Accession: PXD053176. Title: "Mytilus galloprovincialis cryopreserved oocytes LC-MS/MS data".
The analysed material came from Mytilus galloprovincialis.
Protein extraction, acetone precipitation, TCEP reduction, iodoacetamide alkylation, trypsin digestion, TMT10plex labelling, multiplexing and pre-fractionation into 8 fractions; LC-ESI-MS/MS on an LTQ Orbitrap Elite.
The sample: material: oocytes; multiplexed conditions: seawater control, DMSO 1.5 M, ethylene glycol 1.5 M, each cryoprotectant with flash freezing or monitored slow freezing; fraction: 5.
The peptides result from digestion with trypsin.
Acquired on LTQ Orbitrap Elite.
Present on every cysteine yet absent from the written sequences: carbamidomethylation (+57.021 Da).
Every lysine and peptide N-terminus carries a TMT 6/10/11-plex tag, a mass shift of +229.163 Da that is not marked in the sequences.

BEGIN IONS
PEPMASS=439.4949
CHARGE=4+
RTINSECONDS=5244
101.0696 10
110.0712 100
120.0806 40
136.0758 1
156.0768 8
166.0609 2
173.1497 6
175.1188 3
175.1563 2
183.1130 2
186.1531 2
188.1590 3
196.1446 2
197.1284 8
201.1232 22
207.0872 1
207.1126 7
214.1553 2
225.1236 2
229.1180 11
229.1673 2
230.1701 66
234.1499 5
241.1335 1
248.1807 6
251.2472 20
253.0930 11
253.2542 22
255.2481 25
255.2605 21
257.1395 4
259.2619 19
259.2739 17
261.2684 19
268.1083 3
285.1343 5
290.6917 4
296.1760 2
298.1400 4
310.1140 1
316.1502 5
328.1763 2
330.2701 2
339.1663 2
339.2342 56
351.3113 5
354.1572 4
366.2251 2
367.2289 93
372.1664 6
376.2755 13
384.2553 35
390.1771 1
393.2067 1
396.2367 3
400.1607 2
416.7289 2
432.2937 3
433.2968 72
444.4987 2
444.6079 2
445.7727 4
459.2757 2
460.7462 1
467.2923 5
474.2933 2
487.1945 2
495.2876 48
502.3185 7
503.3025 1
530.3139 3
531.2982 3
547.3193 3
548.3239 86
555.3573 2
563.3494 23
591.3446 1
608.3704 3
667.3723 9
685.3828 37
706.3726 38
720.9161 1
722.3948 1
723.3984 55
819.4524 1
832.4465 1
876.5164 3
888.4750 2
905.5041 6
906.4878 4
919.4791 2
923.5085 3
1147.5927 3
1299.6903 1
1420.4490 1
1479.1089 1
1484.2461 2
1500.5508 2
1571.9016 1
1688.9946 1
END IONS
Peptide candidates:
#1 HQLDISFHN(+0.98)GK 0.99
Modified residues: deamidation on N9; Chemical formula: C73[13C]8H125N19[15N]2O22; Precursor mass error: -0.7 ppm; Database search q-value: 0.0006; Precursor neutral mass: 1753.950 Da
What each peak is: imm(H) 110.0712, b1 367.2289, y3 548.3239, y2 433.2968, cleaved tag 230.1701, a1 339.2342, b4 723.3984, b2 495.2876, imm(F) 120.0806, b4-NH3 706.3726, y4 685.3828, int. IS 201.1232, y1 376.2755, int. LD 229.1180, int. HN(+0.98) 253.0930, imm(Q) 101.0696, y4-H2O 667.3723, b6-H2O 905.5041, int. SFH 372.1664, int. DIS 316.1502, int. FH 285.1343, a2 467.2923, int. DIS-H2O 298.1400, b6-NH3 906.4878, int. SFH-H2O 354.1572, int. FH-CO 257.1395, y3-H2O 530.3139, b3 608.3704, b6 923.5085, y8 1147.5927, y3-NH3 531.2982, int. IS-H2O 183.1130, int. SFHN(+0.98) 487.1945, b3-NH3²⁺ 296.1760, int. FHN(+0.98) 400.1607, y6 919.4791, y5²⁺ 416.7289, b5-NH3 819.4524, int. HN(+0.98)G 310.1140, b3-NH3 591.3446, y5 832.4465